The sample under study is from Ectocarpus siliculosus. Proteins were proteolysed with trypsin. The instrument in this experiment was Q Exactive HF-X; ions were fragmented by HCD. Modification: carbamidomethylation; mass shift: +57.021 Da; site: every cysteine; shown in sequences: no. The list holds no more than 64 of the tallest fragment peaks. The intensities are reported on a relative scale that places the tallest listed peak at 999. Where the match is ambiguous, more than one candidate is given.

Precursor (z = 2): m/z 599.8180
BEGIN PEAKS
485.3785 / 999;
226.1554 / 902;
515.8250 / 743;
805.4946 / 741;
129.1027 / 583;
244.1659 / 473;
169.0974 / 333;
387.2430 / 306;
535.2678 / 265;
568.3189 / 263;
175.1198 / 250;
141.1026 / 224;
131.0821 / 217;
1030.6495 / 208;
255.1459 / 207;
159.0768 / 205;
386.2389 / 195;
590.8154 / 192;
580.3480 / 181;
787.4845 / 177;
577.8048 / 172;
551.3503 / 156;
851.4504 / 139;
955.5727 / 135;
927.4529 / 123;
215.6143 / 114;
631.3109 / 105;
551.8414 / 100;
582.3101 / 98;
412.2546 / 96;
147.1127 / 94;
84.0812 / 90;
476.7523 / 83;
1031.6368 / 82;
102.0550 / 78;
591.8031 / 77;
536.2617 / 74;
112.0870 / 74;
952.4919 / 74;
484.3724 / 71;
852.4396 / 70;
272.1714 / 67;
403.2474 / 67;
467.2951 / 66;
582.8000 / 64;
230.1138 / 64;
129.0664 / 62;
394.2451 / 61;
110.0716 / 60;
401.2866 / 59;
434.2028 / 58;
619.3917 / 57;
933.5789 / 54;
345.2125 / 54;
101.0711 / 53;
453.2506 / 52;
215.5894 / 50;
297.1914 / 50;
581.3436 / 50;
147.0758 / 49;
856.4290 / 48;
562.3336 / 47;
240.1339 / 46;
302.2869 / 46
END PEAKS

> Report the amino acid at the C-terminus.
Arginine (R).

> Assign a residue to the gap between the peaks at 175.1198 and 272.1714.
Delta = 97.0516; match: proline (P) (residue mass 97.0528).

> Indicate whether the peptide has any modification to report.
No, nothing to report.

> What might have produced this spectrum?
GATTGSRPGAAPR (confidence 99%)

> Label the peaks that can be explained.
101.07  a2
112.09  imm R-NH3
129.07  b2
175.12  y1
230.11  b3
255.15  y2-NH3
272.17  y2
476.75  y10-NH3^2
568.32  y6
590.82  parent-H2O^2
631.31  b7
851.45  y9-NH3
856.43  b10
927.45  b11
952.49  y10-NH3

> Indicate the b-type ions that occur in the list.
b2, b3, b7, b10 and b11.